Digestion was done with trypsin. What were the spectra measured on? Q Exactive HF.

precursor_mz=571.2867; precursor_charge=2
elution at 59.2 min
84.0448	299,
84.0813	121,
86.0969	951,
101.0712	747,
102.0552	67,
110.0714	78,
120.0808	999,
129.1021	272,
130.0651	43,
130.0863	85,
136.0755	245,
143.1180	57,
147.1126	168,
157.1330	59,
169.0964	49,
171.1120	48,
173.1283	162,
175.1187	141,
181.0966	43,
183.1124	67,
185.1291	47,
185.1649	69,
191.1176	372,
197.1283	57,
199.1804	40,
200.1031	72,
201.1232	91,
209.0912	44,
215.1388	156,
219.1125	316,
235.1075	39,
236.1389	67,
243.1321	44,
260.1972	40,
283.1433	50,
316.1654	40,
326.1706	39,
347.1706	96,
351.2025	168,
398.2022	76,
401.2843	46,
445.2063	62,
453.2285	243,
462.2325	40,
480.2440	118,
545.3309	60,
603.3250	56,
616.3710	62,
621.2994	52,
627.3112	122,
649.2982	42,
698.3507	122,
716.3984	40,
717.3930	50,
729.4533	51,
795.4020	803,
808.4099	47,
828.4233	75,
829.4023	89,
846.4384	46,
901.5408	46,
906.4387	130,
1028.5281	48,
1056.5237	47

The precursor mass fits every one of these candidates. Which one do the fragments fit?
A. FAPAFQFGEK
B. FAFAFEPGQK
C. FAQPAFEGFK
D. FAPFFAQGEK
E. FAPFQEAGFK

C, peptide FAQPAFEGFK.

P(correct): 99%
Peak identities: {"y(1)": 147.1126, "y(3)": 351.2025, "y(4)": 480.2440, "y(5)": 627.3112, "y(6)": 698.3507, "y(7)": 795.4020, "y(7)++": 398.2022, "y(8)++": 462.2325, "b(2)": 219.1125, "b(3)": 347.1706, "y(1)-H2O": 129.1021, "y(1)-NH3": 130.0863, "y(8)-NH3": 906.4387, "y(8)-H2O++": 453.2285, "a(2)": 191.1176, "int(PA)": 169.0964, "int(AQ)": 200.1031, "int(PAF)": 316.1654, "int(PAFE)": 445.2063, "int(PAFEGF)": 649.2982, "imm E-H2O": 84.0448, "imm K-NH3": 84.0813, "imm Q": 101.0712, "imm E": 102.0552, "imm F": 120.0808}